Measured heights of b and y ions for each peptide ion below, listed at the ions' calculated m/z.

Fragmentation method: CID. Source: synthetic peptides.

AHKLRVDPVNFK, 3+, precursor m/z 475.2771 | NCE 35
[410.743, 10000] b7²⁺;[608.364, 9302] y10²⁺;[604.345, 8701] y5
[209.103, 3401] b2;[639.359, 2800] b11²⁺;[544.317, 2600] y9²⁺
[565.825, 900] b10²⁺;[459.269, 400] b8²⁺;[508.804, 400] b9²⁺
[606.383, 400] b5;[294.181, 300] y2;[302.676, 300] y5²⁺
[303.695, 300] b5²⁺;[337.198, 300] b3;[408.224, 300] y3
[487.775, 300] y8²⁺;[676.893, 300] y11²⁺;[820.479, 300] b7
[147.113, 200] y1;[450.282, 200] b4;[353.230, 100] b6²⁺
[507.293, 100] y4;[818.441, 100] y7

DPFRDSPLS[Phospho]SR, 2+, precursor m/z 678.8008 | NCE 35
[572.761, 10000] y9²⁺;[621.287, 7202] y10²⁺;[631.283, 1400] b5
[639.286, 1100] y5;[726.318, 500] y6;[262.151, 400] y2
[516.257, 300] b4;[997.446, 300] y8;[499.227, 200] y8²⁺
[718.315, 200] b6;[841.345, 200] y7;[928.452, 100] b8

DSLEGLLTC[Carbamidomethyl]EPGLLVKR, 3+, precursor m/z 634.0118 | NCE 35
[792.943, 10000] y14²⁺;[728.383, 9502] b7;[643.368, 3401] y11²⁺
[849.485, 3401] y15²⁺;[586.826, 3301] y10²⁺;[536.303, 2400] y9²⁺
[615.298, 1400] b6;[445.193, 1200] b4;[699.911, 1200] y12²⁺
[782.525, 500] y7;[829.430, 500] b8;[391.766, 400] y7²⁺
[316.150, 300] b3;[456.287, 200] y8²⁺;[502.214, 200] b5
[203.066, 100] b2;[515.366, 100] y4

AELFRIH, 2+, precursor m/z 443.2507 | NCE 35
[343.211, 10000] y5²⁺;[425.262, 7900] y3;[685.414, 7700] y5
[572.330, 5400] y4;[201.087, 4600] b2;[730.425, 3799] b6
[156.077, 2000] y1;[407.732, 1700] y6²⁺;[314.171, 1000] b3
[365.716, 1000] b6²⁺;[269.161, 900] y2;[617.341, 900] b5
[286.669, 700] y4²⁺;[461.239, 500] b4;[814.457, 200] y6

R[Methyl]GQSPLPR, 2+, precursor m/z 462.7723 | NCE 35
[653.373, 10000] b6;[754.421, 3501] y7;[175.119, 1700] y1
[482.309, 1600] y4;[750.426, 1600] b7;[272.172, 1500] y2
[443.236, 1400] b4;[569.341, 1200] y5;[697.399, 800] y6
[385.256, 500] y3;[356.204, 400] b3;[270.648, 300] b5²⁺
[228.146, 200] b2;[375.716, 200] b7²⁺;[241.658, 100] y4²⁺
[540.289, 100] b5

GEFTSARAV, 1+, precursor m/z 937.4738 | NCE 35
[751.410, 10000] y7;[749.358, 4099] b7;[820.395, 1200] b8
[416.262, 300] y4;[503.294, 300] y5;[593.257, 300] b6
[604.341, 300] y6;[334.140, 200] b3;[345.224, 200] y3
[435.187, 200] b4;[522.219, 200] b5

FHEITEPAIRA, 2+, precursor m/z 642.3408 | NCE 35
[999.547, 10000] y9;[757.420, 7598] y7;[527.261, 6499] b4
[285.135, 5400] b2;[870.504, 5098] y8;[414.177, 4199] b3
[568.807, 3601] y10²⁺;[597.817, 1600] b10²⁺;[656.373, 1400] y6
[628.309, 1100] b5;[1038.526, 900] b9;[246.156, 300] y2
[500.277, 300] y9²⁺;[519.766, 200] b9²⁺;[430.277, 100] y4
[854.404, 100] b7;[925.441, 100] b8

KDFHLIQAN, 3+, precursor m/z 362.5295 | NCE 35
[477.264, 10000] b8²⁺;[441.745, 4399] b7²⁺;[133.061, 700] y1
[348.195, 600] y6²⁺;[421.730, 300] y7²⁺;[204.098, 200] y2
[377.716, 200] b6²⁺

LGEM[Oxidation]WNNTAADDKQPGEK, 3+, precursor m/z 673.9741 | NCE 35
[787.366, 10000] y14²⁺;[861.356, 5801] b7;[953.915, 5801] y17²⁺
[694.326, 3999] y13²⁺;[637.305, 2200] y12²⁺;[430.230, 2100] y4
[916.437, 1700] y8;[925.405, 1600] y16²⁺;[987.474, 1400] y9
[401.209, 1100] y7²⁺;[494.241, 1100] y9²⁺;[580.283, 1000] y11²⁺
[686.383, 1000] y6;[458.722, 900] y8²⁺;[633.270, 900] b5
[447.191, 800] b4;[529.759, 800] y10²⁺;[343.695, 600] y6²⁺
[558.288, 600] y5;[1058.511, 600] y10;[300.155, 500] b3
[747.313, 500] b6;[801.410, 500] y7;[937.405, 500] b17²⁺
[795.846, 400] b14²⁺;[731.817, 300] b13²⁺;[844.373, 300] b15²⁺
[1033.441, 300] b9;[276.155, 200] y2;[872.883, 200] b16²⁺
[962.404, 200] b8;[1219.505, 200] b11;[1334.532, 200] b12
[333.177, 100] y3

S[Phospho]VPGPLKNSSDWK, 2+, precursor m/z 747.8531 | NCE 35
[614.820, 10000] y11²⁺;[333.192, 1899] y2;[664.354, 1400] y12²⁺
[1162.514, 800] b11;[1131.579, 300] y10;[537.783, 200] y9²⁺
[622.283, 200] y5;[736.326, 200] y6;[1074.558, 200] y9
[489.256, 100] y8²⁺;[581.761, 100] b11²⁺;[674.800, 100] b12²⁺
[864.421, 100] y7;[1047.487, 100] b10

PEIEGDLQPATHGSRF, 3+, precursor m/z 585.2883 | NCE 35
[764.381, 10000] y14²⁺;[641.278, 8398] b6;[643.318, 3899] y12²⁺
[872.437, 3601] y8;[707.839, 2100] y13²⁺;[436.722, 2000] y8²⁺
[557.294, 1500] y10²⁺;[227.103, 1400] b2;[828.902, 1400] y15²⁺
[466.241, 900] y4;[469.229, 900] b4;[754.362, 900] b7
[603.300, 800] y5;[704.347, 800] y6;[882.420, 800] b8
[340.187, 700] b3;[794.889, 500] b15²⁺;[302.154, 400] y5²⁺
[352.677, 300] y6²⁺;[526.251, 300] b5;[614.807, 300] y11²⁺
[644.812, 300] b12²⁺;[775.385, 200] y7;[1000.496, 200] y9
[409.219, 100] y3;[500.752, 100] y9²⁺

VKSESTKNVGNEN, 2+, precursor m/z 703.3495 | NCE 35
[637.323, 10000] b12²⁺;[973.531, 7500] b9;[1178.528, 7500] y11
[646.279, 5356] y6;[653.815, 5000] y12²⁺;[962.454, 3215] y9
[760.420, 2856] b7;[1091.496, 2678] y10;[774.374, 2322] y7
[1030.553, 1786] b10;[228.171, 1428] b2;[572.801, 1428] b11²⁺
[874.463, 1428] b8;[1144.596, 1428] b11;[444.245, 1071] b4
[875.422, 1071] y8;[515.780, 714] b10²⁺;[532.236, 714] y5
[546.252, 714] y10²⁺;[632.325, 714] b6;[316.666, 357] b6²⁺
[531.277, 357] b5

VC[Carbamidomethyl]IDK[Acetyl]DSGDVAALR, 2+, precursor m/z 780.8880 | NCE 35
[903.453, 10000] y9;[1188.585, 8398] y11;[430.277, 6602] y4
[1301.670, 6602] y12;[788.426, 4500] y8;[529.346, 4399] y5
[773.350, 4099] b6;[1073.559, 4099] y10;[359.240, 3899] y3
[701.394, 3701] y7;[658.323, 3501] b5;[1131.499, 3301] b10
[731.354, 3201] y13²⁺;[1202.536, 3101] b11;[651.338, 2900] y12²⁺
[1032.430, 2500] b9;[1386.657, 2500] b13;[260.106, 2300] b2
[288.203, 2000] y2;[1273.573, 2000] b12;[488.217, 1700] b4
[373.190, 1300] b3;[644.373, 1300] y6;[860.382, 1300] b7
[917.403, 700] b8;[537.283, 400] y10²⁺;[601.772, 400] b11²⁺
[594.796, 300] y11²⁺;[693.832, 300] b13²⁺;[637.290, 200] b12²⁺
[452.230, 100] y9²⁺;[516.719, 100] b9²⁺

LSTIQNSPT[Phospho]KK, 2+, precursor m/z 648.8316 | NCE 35
[640.307, 10000] y5;[548.774, 1400] y9²⁺;[543.314, 900] b5
[754.349, 700] y6;[553.275, 600] y4;[592.290, 600] y10²⁺
[275.208, 500] y2;[1150.550, 500] b10;[498.250, 400] y8²⁺
[744.389, 400] b7;[302.171, 200] b3;[415.255, 200] b4
[456.222, 200] y3;[657.357, 200] b6;[841.441, 200] b8
[995.492, 200] y8;[882.408, 100] y7;[1022.455, 100] b9
[1096.540, 100] y9